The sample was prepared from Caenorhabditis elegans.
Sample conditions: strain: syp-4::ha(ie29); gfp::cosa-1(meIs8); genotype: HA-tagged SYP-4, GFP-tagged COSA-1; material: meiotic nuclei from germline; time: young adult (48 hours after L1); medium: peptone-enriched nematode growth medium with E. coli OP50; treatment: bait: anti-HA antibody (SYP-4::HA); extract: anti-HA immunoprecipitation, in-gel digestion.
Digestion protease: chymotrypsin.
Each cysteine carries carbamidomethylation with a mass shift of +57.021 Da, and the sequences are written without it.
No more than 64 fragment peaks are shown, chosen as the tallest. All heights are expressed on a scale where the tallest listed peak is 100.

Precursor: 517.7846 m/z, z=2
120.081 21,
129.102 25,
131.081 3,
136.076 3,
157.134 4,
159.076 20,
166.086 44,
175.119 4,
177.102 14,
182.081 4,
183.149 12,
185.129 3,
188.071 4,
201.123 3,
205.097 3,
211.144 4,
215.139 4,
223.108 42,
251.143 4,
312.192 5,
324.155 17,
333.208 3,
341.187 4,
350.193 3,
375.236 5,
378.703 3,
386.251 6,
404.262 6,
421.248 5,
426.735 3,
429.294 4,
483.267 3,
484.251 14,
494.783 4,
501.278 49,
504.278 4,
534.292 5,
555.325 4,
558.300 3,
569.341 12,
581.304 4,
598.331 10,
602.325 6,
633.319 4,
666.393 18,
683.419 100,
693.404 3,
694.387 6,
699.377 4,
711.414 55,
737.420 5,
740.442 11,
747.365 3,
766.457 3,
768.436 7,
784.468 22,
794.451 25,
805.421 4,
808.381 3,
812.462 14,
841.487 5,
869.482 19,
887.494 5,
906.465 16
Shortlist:
- KTRDPITGF | 99%
Formula: C46H75N13O14 | Calculated mass: 1033.5556 Da | Mass error: -1.0 ppm | Share of listed intensity explained: 74% | Bonds covered: 8 of 8 | Protein's organism: Caenorhabditis elegans | Termini: one end was not made by the enzyme
Peaks accounted for: 683.419 = a6 | 711.414 = b6 | 501.278 = b4 | 166.086 = y1 | 223.108 = y2 | 794.451 = b7-H2O | 784.468 = a7 | 120.081 = imm(F) | 159.076 = internal TG | 869.482 = b8 | 324.155 = y3 | 906.465 = y8 | 484.251 = b4-NH3 | 812.462 = b7 | 183.149 = internal PI-CO | 598.331 = b5 | 386.251 = b3 | 694.387 = b6-NH3 | 534.292 = y5 | 312.192 = internal PIT | 841.487 = a8 | 211.144 = internal PI | 805.421 = y7 | 251.143 = b4++ | 581.304 = b5-NH3 | 215.139 = internal IT | 426.735 = b8-NH3++ | 483.267 = b4-H2O | 693.404 = b6-H2O | 131.081 = internal TG-CO | 205.097 = y2-H2O